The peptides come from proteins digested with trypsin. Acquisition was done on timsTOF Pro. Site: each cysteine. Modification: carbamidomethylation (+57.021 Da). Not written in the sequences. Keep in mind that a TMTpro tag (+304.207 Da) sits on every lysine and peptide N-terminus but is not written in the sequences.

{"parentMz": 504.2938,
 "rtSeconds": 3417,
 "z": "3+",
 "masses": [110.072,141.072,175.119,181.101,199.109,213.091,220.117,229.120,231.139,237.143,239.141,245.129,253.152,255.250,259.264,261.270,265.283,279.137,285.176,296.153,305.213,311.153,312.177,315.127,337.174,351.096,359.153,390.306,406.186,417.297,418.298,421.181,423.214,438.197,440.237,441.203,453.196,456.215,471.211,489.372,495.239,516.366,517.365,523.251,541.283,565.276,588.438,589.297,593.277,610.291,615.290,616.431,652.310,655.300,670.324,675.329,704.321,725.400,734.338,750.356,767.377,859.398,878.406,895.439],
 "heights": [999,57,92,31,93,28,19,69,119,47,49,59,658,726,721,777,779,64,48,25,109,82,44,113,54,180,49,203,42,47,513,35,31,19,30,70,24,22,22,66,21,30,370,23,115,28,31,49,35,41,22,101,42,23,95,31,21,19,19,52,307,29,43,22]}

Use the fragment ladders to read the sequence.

The precursor m/z of 504.2938 at charge 3+ translates to a neutral mass of 1509.860 Da.

y series | from C-terminus | start H2O + H+ (19.018):
y1 175.119: +156.101 = R
y2 312.177: +137.058 = H
y3 440.237: +128.060 = Q
y4 541.283: +101.046 = T
y5 670.324: +129.041 = E
y6 767.377: +97.053 = P
y7 895.439: +128.062 = Q
From the last y ion up to MH+: 615.43 = a stretch of undetermined residues

b series, N-terminal end first, starting from the mass of a proton (1.007):
b1 418.298: +417.291 = L/I with the terminal +304.21
b2 517.365: +99.067 = V
b3 616.431: +99.066 = V

The matched peptide reads IVVQPETQHR and has a calculated mass of 1509.859 Da. The ladders do not distinguish L from I.

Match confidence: 99%
Peaks accounted for:
- 110.072: Imm-H
- 175.119: y1
- 305.213: cleaved tag
- 312.177: y2
- 359.153: internal ETQ
- 390.306: a1
- 418.298: b1
- 423.214: y3-NH3
- 440.237: y3
- 489.372: a2
- 517.365: b2
- 541.283: y4
- 588.438: a3
- 616.431: b3
- 652.310: y5-H2O
- 670.324: y5
- 750.356: y6-NH3
- 767.377: y6
- 878.406: y7-NH3
- 895.439: y7